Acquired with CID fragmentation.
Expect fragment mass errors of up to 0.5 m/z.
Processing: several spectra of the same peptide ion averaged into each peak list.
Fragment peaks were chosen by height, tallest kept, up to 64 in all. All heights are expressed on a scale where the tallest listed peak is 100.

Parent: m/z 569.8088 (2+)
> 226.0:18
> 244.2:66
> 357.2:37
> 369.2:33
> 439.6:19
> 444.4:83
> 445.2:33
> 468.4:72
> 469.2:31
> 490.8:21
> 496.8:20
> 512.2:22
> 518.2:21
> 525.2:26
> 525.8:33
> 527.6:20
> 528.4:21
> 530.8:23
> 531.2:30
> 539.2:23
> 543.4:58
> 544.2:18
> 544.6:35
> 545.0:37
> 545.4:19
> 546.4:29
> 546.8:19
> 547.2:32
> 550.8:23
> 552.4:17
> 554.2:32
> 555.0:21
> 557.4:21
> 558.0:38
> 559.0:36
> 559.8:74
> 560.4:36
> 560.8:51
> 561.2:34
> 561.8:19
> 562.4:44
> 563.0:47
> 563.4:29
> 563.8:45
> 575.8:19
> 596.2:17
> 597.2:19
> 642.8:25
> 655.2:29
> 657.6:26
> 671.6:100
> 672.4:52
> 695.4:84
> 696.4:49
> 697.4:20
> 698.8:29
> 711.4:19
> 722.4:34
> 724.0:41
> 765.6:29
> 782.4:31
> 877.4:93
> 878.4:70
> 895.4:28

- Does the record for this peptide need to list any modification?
  Yes, modified as follows: cyclisation to pyroglutamate on Q1.

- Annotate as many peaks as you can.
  [(244.2, "y2"), (357.2, "y3"), (369.2, "b3"), (444.4, "y4"), (445.2, "y4 iso1"), (468.4, "b4"), (469.2, "b4 iso1"), (543.4, "y5"), (596.2, "b5"), (671.6, "y6"), (672.4, "y6 iso1"), (695.4, "b6"), (696.4, "b6 iso1"), (782.4, "b7"), (895.4, "b8")]

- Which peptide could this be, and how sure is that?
  Q[-17.0265]QEVQVSLPK (prob. 0.99)

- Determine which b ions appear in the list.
  b3, b4, b5, b6, b7 and b8.

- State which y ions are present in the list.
  y2, y3, y4, y5 and y6.

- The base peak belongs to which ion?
  At m/z 671.6: y6, corresponding to the last 6 residues (QVSLPK), charge 1+.